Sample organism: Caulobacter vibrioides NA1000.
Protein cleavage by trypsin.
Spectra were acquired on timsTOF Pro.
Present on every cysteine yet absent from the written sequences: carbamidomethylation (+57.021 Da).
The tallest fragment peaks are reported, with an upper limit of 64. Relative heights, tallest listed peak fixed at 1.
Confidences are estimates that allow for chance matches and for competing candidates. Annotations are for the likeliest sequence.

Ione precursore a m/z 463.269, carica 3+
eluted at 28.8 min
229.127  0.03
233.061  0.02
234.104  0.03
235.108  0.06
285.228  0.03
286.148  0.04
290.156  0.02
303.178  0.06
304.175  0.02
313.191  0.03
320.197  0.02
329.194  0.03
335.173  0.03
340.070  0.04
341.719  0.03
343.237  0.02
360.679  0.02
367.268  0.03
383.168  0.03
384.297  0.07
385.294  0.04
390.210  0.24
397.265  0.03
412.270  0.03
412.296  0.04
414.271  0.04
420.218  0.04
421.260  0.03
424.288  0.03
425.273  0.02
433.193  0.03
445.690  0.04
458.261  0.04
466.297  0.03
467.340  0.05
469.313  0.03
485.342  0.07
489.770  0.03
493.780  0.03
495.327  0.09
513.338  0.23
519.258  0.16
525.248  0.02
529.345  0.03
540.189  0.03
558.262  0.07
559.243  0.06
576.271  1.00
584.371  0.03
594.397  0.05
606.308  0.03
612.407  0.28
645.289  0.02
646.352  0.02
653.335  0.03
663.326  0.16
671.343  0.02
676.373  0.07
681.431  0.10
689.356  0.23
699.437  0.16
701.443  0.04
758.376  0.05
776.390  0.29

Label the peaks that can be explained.
229.127 y2-NH3+, 285.228 a3+, 286.148 y3-NH3+, 303.178 y3+, 384.297 a4+, 390.210 y4+, 412.296 b4+, 485.342 a5+, 495.327 b5-H2O+, 513.338 b5+, 519.258 y5+, 558.262 y6-H2O+, 559.243 y6-NH3+, 576.271 y6+, 594.397 b6-H2O+, 612.407 b6+, 671.343 y7-H2O+, 681.431 b7-H2O+, 689.356 y7+, 699.437 b7+, 758.376 y8-H2O+, 776.390 y8+

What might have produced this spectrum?
KLAVTVSLGESGAR [99%]

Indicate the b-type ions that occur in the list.
b4, b5, b6 and b7.

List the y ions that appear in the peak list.
y3, y4, y5, y6, y7 and y8.

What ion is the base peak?
m/z 576.271 is due to y6+, that is, the last 6 residues (GESGAR), charge 1+.

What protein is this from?
Imidazolonepropionase related amidohydrolase (CCNA_02051, A0A0H3C8U8), residues 191 to 204.